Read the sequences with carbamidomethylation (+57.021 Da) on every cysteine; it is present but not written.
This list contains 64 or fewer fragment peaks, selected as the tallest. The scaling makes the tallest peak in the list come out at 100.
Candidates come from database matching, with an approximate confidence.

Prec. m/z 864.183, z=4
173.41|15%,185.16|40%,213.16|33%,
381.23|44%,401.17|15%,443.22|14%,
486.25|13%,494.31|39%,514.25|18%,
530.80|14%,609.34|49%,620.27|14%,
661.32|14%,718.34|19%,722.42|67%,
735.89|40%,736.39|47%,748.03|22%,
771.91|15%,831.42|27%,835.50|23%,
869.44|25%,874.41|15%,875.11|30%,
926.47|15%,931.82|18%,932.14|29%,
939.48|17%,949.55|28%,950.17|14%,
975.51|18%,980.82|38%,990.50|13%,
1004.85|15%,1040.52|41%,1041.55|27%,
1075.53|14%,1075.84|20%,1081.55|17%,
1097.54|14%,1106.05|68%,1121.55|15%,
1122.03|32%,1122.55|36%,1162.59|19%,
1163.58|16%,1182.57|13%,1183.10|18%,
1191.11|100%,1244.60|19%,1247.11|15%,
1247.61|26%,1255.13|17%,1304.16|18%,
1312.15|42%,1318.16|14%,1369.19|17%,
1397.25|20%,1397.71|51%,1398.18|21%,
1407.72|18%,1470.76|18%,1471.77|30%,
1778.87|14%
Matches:
1. VLDDAFGINQGLMTTVHAYTNDQNLLDLPHK [high]
Elemental formula: C152H237N41O49S
Monoisotopic mass: 3452.7035 Da
From protein: Glyceraldehyde-3-phosphate dehydrogenase 2 (gap2, A0A0D8FX59)
Protein positions: 164-194
Organism: Ferrimicrobium acidiphilum
Measured neutral mass: 3452.703 Da
Residues the ladder does not order: V1-L2, H17-Y19, T20-Q23, P29-K31
Explained peaks: a2 185.16 | b2 213.16 | y3 381.23 | b4 443.22 | a5 486.25 | y4 494.31 | b5 514.25 | y9-NH3++ 530.80 | y5 609.34 | b6 661.32 | b7 718.34 | y6 722.42 | b8 831.42 | y7 835.50 | y23+++ 875.11 | y25+++ 931.82 | y16++ 939.48 | y8 949.55 | y26+++ 980.82 | y18++ 1040.52 | y19-NH3++ 1097.54 | y19++ 1106.05 | b21-H2O++ 1122.55 | y20++ 1162.59 | y21-NH3++ 1182.57 | y21++ 1191.11 | b23-NH3++ 1244.60 | y22++ 1255.13 | y23++ 1312.15 | y12 1407.72 | y26++ 1470.76 | y15 1778.87

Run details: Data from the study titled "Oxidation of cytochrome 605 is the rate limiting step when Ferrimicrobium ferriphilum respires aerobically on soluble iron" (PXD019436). Species of origin: Ferrimicrobium acidiphilum DSM 19497. Recorded for this sample: strain: DSM 19497; material: cells. Digestion was done with trypsin. Fragmentation by HCD; spectra measured on Orbitrap Fusion.